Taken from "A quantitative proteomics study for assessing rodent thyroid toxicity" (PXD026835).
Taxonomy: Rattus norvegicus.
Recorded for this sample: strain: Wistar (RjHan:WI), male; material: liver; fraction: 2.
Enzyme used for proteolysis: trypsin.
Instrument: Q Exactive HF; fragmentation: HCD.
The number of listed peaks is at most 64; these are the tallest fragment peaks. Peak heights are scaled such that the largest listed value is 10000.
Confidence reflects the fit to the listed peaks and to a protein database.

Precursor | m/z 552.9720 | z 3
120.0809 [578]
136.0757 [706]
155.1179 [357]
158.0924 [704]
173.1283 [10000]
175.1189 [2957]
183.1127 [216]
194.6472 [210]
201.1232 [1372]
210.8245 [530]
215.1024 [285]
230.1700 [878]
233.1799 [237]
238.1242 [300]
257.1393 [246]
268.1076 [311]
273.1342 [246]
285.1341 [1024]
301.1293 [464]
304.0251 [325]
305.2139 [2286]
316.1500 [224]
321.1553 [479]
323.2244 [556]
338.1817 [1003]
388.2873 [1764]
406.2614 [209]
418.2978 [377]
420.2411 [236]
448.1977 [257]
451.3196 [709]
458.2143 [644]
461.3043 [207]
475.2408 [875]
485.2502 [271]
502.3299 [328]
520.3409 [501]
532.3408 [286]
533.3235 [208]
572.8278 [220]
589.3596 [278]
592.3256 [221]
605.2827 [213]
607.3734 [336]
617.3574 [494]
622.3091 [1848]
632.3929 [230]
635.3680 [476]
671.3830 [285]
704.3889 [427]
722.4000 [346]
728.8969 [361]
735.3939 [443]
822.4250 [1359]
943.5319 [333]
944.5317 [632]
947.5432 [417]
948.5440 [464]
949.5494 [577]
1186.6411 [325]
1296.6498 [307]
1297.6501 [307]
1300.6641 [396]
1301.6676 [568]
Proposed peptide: TVDSK[+304.2071]SLFHYR
Confidence: confident
Lower-ranked matches: nothing close
Mods: a TMTpro tag on K5
Monoisotopic mass: 1655.8956 Da
Intensity explained: 72%
Backbone bonds with an ion: 8 of 10
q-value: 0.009
Precursor neutral mass: 1655.894 Da
Peak identities:
120.0809 [578] [immonium F]
136.0757 [706] [immonium Y]
155.1179 [357] [none]
158.0924 [704] [y1-NH3]
173.1283 [10000] [a2]
175.1189 [2957] [y1]
183.1127 [216] [b2-H2O]
194.6472 [210] [none]
201.1232 [1372] [b2]
210.8245 [530] [none]
215.1024 [285] [int VD]
230.1700 [878] [none]
233.1799 [237] [none]
238.1242 [300] [y3 2+]
257.1393 [246] [int FH-CO]
268.1076 [311] [none]
273.1342 [246] [int HY-CO]
285.1341 [1024] [int FH]
301.1293 [464] [int HY]
304.0251 [325] [none]
305.2139 [2286] [intact tag]
316.1500 [224] [b3]
321.1553 [479] [y2-NH3]
323.2244 [556] [none]
338.1817 [1003] [y2]
388.2873 [1764] [none]
406.2614 [209] [none]
418.2978 [377] [none]
420.2411 [236] [none]
448.1977 [257] [int FHY]
451.3196 [709] [none]
458.2143 [644] [y3-NH3]
461.3043 [207] [none]
475.2408 [875] [y3]
485.2502 [271] [int SLFH]
502.3299 [328] [int SK[+304.2071]-H2O]
520.3409 [501] [int SK[+304.2071]]
532.3408 [286] [none]
533.3235 [208] [none]
572.8278 [220] [none]
589.3596 [278] [int SK[+304.2071]S-H2O]
592.3256 [221] [none]
605.2827 [213] [y4-NH3]
607.3734 [336] [int SK[+304.2071]S]
617.3574 [494] [int DSK[+304.2071]-H2O]
622.3091 [1848] [y4]
632.3929 [230] [none]
635.3680 [476] [int DSK[+304.2071]]
671.3830 [285] [y8 2+]
704.3889 [427] [none]
722.4000 [346] [int DSK[+304.2071]S]
728.8969 [361] [y9 2+]
735.3939 [443] [y5]
822.4250 [1359] [y6]
943.5319 [333] [none]
944.5317 [632] [none]
947.5432 [417] [none]
948.5440 [464] [none]
949.5494 [577] [none]
1186.6411 [325] [none]
1296.6498 [307] [none]
1297.6501 [307] [none]
1300.6641 [396] [none]
1301.6676 [568] [none]